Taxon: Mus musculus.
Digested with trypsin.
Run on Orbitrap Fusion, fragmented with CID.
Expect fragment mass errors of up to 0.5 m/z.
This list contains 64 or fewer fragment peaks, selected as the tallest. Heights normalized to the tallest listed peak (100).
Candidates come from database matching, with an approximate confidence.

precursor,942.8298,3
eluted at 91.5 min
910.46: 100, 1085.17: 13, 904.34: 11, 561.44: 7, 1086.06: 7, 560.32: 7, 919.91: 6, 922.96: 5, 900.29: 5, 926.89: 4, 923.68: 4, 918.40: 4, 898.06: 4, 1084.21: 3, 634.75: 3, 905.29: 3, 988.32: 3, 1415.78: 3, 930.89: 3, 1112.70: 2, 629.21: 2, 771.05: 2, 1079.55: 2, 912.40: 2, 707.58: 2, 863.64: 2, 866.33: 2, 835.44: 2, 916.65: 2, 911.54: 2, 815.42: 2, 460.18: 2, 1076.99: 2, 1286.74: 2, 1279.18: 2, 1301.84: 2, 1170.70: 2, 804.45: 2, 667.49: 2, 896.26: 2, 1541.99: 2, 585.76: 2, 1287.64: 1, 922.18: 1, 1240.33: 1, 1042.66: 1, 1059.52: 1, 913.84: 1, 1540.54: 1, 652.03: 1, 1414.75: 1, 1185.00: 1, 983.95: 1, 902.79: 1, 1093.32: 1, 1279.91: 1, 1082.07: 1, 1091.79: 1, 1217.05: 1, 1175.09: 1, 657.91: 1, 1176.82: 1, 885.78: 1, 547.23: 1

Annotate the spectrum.
560.32 [y3 +PSK(+229.16)], 988.32 [b8], 707.58 [b12++], 1085.17 [b18-H3PO4++], 910.46 [parent-H3PO4+++]

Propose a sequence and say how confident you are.
#1 (+229.16)-TESVTSGPLSPEGSPSK(+229.16)S(+79.97)PSK(+229.16)	90%
#2 (+229.16)-TESVTSGPLSPEGSPS(+79.97)K(+229.16)SPSK(+229.16)	5%
The doubt is over which residue is modified.

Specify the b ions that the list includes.
b8 and b12.

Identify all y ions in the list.
y3.